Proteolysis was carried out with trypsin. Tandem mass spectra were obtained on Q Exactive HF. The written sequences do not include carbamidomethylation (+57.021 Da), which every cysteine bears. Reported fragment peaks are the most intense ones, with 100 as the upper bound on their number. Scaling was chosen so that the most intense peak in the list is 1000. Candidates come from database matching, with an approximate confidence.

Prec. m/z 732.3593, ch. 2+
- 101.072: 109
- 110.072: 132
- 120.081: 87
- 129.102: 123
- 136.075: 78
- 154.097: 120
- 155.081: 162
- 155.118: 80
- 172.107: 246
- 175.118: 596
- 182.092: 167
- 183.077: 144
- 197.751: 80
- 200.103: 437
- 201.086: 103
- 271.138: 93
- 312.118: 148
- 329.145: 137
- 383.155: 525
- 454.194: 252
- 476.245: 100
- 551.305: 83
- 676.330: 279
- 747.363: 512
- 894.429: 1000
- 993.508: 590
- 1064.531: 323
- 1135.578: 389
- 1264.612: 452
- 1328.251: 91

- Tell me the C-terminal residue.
  R, arginine.

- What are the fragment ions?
  175.118	y1
476.245	y4
676.330	y6
747.363	y7
894.429	y8
1064.531	y10
1135.578	y11
1264.612	y12
200.103	b2
329.145	b3
182.092	b2-H2O
183.077	b2-NH3
312.118	b3-NH3
383.155	b4-NH3
454.194	b5-NH3
101.072	a1
172.107	a2
201.086	internal AE
120.081	immonium F

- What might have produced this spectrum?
  QAEAAVFAAEATER [near certain]

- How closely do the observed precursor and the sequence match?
  Theoretical m/z = 732.3599, thus error = -0.8 ppm.